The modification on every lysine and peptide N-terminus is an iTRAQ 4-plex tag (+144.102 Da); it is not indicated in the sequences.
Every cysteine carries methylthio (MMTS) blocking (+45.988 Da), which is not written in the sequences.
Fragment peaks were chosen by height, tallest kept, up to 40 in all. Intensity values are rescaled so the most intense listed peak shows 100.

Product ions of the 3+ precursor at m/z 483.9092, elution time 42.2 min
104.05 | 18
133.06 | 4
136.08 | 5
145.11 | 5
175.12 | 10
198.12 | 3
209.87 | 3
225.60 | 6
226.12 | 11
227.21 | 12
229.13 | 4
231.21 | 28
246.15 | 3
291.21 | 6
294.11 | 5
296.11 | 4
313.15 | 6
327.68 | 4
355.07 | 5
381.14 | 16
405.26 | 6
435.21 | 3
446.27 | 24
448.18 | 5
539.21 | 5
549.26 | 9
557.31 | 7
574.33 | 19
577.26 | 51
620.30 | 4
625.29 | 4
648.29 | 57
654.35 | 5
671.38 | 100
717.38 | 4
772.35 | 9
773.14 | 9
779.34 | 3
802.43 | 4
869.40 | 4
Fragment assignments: {"175.12": "y1", "246.15": "y2", "446.27": "y4", "574.33": "y5", "671.38": "y6", "802.43": "y7", "294.11": "b1", "381.14": "b2", "577.26": "b4", "648.29": "b5", "779.34": "b6", "229.13": "y2-NH3", "557.31": "y5-NH3", "654.35": "y6-NH3", "327.68": "y6-NH3^2+", "549.26": "a4", "620.30": "a5", "198.12": "int. PQ-CO", "226.12": "int. PQ", "313.15": "int. PQS", "104.05": "Imm-M", "145.11": "intact tag"}
First choice: CSPVAMPQSLAR
Est. probability: 99%
Formula: C57[13C]3H104N17[15N]O17S3 | Bond coverage: 9 of 11 | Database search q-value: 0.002 | Neutral mass: 1448.706 Da | Peptide ends: one end was not made by the enzyme

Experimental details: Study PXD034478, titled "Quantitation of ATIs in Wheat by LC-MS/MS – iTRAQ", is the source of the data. The study covers Triticum aestivum and Triticum turgidum subsp. durum. Recorded for this sample: material: wholemeal flour (grain); extract: total extractable protein (50% 1-propanol, Tris-HCl, DTT), tryptic peptides; itraq mix: control cultivar (114, 116) and ATI-silenced line (115, 117). For digestion, trypsin was used. Spectrometer: Q Exactive HF.